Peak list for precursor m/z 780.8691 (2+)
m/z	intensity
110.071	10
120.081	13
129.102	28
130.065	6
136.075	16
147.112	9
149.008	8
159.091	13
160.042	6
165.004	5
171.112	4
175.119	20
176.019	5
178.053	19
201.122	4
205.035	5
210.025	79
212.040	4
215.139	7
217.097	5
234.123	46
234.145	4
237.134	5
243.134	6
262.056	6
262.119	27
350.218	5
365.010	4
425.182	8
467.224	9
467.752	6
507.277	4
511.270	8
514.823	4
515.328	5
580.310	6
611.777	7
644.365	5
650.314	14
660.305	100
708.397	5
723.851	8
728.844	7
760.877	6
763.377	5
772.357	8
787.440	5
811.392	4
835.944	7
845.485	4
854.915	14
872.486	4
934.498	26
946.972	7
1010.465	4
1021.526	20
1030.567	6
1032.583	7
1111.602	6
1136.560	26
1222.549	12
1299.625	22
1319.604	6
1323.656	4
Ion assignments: 234.123 (a2); 262.119 (b2); 1136.560 (y9); 934.498 (y7); 1299.625 (y10); 175.119 (y1); 1021.526 (y8); 136.075 (immonium Y); 650.314 (y10++); 120.081 (immonium F); 467.224 (y3); 425.182 (b3); 723.851 (y11++); 511.270 (y8++); 772.357 (prec-NH3++); 580.310 (y4); 467.752 (y7++); 708.397 (y5)
Proposed peptide: NFYDSPEKIYER
P(correct): 0.99
Other candidates: nothing close
Mods: none
Elemental formula: C71H101N17O23
Calculated mass: 1559.7256 Da
Error: -1.3 ppm
Cleavages seen: 9 of 11
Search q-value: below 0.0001
Species: Homo sapiens
Observed mass: 1559.724 Da

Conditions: The study covers Homo sapiens and Mus musculus. Enzyme used for proteolysis: trypsin. Instrument of acquisition: Q Exactive.